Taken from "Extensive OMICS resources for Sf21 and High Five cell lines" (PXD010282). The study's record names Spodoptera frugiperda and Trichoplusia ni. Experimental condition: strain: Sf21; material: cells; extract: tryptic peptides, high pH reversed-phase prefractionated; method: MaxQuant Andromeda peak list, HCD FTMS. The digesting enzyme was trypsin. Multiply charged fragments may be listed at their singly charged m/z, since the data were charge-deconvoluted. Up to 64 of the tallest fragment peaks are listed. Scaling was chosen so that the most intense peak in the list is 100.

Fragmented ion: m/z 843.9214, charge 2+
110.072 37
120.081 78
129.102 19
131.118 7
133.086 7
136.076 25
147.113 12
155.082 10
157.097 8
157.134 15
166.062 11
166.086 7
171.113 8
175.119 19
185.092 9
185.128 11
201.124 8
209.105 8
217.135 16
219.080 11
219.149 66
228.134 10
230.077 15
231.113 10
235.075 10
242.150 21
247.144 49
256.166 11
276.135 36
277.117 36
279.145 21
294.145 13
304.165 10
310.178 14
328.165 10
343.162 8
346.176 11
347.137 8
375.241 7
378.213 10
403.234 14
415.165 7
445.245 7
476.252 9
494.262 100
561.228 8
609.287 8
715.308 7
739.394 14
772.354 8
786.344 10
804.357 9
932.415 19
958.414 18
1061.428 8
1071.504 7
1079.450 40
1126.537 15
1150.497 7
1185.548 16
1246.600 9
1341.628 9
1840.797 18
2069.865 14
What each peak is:
| m/z | ion |
|---|---|
| 120.081 | immonium F |
| 129.102 | y1-H2O |
| 136.076 | immonium Y |
| 147.113 | y1 |
| 157.097 | internal-VG |
| 185.092 | internal-PS |
| 219.149 | a2 |
| 228.134 | internal-NL |
| 247.144 | b2 |
| 256.166 | internal-VVG |
| 310.178 | y2 |
| 343.162 | internal-NLD |
| 375.241 | a4 |
| 403.234 | b4 |
| 476.252 | y4-H2O |
| 494.262 | y4 |
| 609.287 | y5 |
| 772.354 | y6 |
| 958.414 | y8 |
| 1071.504 | y9 |
| 1185.548 | y10 |
| 1341.628 | y12 |
Putative IDs:
- FVVGVNLDAYDPSYK (confidence 99%)
PTMs: none
Theoretical neutral mass: 1685.8301 Da
Bond coverage: 11 of 14
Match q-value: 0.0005
Measured neutral mass: 1685.828 Da
Peptide ends: one end was not made by the enzyme
Residues whose order the peaks leave open: F1-V2, D8-A9, P12-S13